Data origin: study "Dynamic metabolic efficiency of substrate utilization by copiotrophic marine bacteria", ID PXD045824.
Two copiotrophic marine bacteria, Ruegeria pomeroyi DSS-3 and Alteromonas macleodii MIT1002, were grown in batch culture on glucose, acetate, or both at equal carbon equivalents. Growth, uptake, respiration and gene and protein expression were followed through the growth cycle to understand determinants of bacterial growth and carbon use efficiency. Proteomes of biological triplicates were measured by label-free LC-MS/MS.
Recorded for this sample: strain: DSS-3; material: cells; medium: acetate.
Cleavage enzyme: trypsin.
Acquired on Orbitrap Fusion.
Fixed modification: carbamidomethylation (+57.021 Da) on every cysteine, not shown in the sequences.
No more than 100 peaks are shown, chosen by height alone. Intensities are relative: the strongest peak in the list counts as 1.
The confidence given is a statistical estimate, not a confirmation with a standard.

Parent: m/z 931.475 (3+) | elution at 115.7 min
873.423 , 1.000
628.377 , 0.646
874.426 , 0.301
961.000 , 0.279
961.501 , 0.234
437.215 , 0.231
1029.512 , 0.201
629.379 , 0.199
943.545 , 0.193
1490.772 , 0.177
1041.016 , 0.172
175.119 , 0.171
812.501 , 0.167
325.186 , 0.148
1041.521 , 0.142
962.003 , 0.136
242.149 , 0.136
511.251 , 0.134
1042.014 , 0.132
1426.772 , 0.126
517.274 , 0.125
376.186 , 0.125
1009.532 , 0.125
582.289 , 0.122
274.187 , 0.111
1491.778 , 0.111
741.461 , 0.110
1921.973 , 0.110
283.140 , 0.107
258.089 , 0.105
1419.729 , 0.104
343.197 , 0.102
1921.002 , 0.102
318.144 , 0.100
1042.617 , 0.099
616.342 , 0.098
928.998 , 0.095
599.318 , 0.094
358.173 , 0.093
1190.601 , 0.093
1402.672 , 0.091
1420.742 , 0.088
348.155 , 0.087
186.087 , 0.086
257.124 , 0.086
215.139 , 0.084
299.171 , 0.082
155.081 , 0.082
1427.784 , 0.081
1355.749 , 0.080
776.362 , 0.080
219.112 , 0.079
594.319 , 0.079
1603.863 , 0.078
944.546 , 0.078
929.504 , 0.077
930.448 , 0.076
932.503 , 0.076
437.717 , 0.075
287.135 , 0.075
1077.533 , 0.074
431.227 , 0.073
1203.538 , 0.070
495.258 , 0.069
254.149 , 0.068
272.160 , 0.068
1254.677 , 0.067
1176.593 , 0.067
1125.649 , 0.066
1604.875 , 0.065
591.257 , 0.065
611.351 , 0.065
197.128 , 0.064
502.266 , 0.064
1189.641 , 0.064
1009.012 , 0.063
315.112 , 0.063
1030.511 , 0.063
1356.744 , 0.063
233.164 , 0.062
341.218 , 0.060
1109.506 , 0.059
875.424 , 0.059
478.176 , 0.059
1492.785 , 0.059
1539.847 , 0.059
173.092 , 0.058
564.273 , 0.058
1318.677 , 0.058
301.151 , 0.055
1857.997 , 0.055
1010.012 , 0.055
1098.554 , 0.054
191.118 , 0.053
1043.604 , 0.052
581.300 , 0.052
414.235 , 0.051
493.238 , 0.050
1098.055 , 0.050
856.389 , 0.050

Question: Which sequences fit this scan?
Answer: AGITANAICPGYIATEM(+15.99)VMAIPEKVR (very strong)

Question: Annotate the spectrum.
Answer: y1 (175.119), y2 (274.187), y5 (628.377), y6 (741.461), y7 (812.501), y8 (943.545), y9 (1042.617), y10 (1189.641), y11 (1318.677), y12 (1419.729), y13 (1490.772), y14 (1603.863), y17 (1921.002), y17^2+ (961.000), y18^2+ (1041.016), b3 (242.149), b4 (343.197), b5 (414.235), b7 (599.318), y5-NH3 (611.351), y10-CH4SO (1125.649), y13-CH4SO (1426.772), y14-CH4SO (1539.847), y17-CH4SO^2+ (928.998), y18-CH4SO^2+ (1009.012), b4-H2O (325.186), b6-NH3 (511.251), b7-H2O (581.300), b7-NH3 (582.289), internal GIT-H2O (254.149), internal ANA (257.124), internal GIT (272.160), internal TAN (287.135), internal NAI (299.171), internal CPG (315.112), internal PGY (318.144), internal TANA (358.173), internal PGYI (431.227), internal CPGY (478.176), internal PGYIA (502.266), y5 M+1 (629.379), y17-CH4SO^2+ M+1 (929.504), y8 M+1 (944.546), y17^2+ M+1 (961.501), y17^2+ M+2 (962.003), y18^2+ M+1 (1041.521), y18^2+ M+2 (1042.014), y12 M+1 (1420.742), y13-CH4SO M+1 (1427.784), y13 M+1 (1491.778), y13 M+2 (1492.785), y14 M+1 (1604.875)
Another precursor seems to contribute: QLVNGVVEGIGGYGNCFGVPCVGGEVR (3+), giving b3 (341.218), y5 (517.274), y6 (616.342), y8 (873.423), y10 (1029.512)